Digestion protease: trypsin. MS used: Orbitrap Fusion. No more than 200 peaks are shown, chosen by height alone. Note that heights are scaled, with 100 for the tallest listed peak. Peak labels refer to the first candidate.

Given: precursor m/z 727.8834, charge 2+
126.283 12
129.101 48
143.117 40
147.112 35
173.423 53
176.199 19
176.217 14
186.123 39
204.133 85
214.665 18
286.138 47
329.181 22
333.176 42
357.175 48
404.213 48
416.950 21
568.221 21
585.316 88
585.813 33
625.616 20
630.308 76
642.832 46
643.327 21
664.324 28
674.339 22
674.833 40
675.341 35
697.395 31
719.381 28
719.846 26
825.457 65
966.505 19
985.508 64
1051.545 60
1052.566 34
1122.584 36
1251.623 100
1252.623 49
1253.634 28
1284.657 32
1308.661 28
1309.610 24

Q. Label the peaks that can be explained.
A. 129.101 [y1-18]; 143.117 [a2]; 147.112 [y1]; 186.123 [y2-18]; 204.133 [y2]; 286.138 [b3]; 329.181 [a4]; 333.176 [y3]; 357.175 [b4]; 404.213 [y4]; 585.316 [y11^2]; 585.813 [y11^2 isotope]; 630.308 [y6]; 642.832 [y12^2]; 697.395 [b7]; 825.457 [b8]; 985.508 [y9]; 1051.545 [b10]; 1122.584 [b11]; 1251.623 [b12]; 1252.623 [b12 isotope]; 1253.634 [b12 2nd isotope]; 1284.657 [y12]; 1308.661 [b13]

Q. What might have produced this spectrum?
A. AVDAIARQPEAEGK - very high

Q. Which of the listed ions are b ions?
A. b3, b4, b7, b8, b10, b11, b12 and b13.

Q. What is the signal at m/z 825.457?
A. m/z 825.457 is b8: the first 8 residues (AVDAIARQ), charge 1+.